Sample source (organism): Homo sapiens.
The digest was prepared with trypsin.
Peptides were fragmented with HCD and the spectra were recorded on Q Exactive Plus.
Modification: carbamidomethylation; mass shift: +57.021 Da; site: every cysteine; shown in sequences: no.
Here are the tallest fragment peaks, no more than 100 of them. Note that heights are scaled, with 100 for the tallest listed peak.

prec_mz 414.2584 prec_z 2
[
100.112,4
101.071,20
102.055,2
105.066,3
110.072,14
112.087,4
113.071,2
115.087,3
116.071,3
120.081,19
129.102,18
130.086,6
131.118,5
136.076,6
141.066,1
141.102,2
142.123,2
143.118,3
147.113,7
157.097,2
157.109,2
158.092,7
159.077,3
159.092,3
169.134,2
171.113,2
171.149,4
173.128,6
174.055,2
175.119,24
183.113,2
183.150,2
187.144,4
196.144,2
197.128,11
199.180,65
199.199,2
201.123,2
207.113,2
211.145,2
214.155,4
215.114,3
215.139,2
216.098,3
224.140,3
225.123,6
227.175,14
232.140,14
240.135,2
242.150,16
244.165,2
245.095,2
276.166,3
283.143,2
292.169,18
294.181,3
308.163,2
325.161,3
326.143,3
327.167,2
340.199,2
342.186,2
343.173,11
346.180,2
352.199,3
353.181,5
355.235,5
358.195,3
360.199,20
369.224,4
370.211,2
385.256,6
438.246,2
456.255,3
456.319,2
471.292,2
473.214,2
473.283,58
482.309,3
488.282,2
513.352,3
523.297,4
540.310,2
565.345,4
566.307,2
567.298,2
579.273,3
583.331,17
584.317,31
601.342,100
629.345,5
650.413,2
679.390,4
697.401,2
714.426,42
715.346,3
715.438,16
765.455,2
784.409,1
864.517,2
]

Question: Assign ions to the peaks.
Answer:
601.342 → y5
199.180 → a2
473.283 → y4
714.426 → y6
584.317 → y5-NH3
175.119 → y1
101.071 → immonium Q
242.150 → int. LQ
227.175 → b2
158.092 → y1-NH3
355.235 → b3
214.155 → int. LQ-CO
112.087 → immonium R-NH3
456.255 → y4-NH3
540.310 → b5
697.401 → y6-NH3
157.109 → y1-H2O

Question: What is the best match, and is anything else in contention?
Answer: ILQANIR
ID confidence: 0.98

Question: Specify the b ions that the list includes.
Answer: b2, b3 and b5.